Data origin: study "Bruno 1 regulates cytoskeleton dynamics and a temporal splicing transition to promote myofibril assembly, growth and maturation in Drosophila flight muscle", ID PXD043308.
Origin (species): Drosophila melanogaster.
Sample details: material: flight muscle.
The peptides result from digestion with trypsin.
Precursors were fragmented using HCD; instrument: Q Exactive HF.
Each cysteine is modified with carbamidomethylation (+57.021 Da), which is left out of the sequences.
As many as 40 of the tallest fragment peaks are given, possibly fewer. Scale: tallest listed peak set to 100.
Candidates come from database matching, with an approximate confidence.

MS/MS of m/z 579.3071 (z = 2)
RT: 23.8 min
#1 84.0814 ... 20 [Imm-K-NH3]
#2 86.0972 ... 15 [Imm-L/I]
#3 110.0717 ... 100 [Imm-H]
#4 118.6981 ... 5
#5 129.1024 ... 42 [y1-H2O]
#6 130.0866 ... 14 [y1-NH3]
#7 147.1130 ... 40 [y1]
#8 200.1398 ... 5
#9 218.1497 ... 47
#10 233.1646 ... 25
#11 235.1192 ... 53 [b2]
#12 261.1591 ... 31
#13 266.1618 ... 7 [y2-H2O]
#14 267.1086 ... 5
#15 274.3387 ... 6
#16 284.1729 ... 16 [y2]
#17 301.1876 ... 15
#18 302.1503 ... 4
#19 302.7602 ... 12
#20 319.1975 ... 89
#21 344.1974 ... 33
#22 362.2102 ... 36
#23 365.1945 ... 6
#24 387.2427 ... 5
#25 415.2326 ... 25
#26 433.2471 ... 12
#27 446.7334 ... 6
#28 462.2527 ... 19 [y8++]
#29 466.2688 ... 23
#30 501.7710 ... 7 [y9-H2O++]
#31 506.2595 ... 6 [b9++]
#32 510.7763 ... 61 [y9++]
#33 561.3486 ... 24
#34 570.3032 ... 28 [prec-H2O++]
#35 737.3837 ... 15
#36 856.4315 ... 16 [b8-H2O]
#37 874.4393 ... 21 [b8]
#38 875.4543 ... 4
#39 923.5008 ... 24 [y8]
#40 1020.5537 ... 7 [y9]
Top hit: HPPQDSVLHK
Conf.: 90%
Modifications: none
Molecular formula: C51H80N16O15
Intensity explained: 53%
Bonds covered: 4 of 9
From protein: MICOS complex subunit (Mic26-27, Q9VEY5)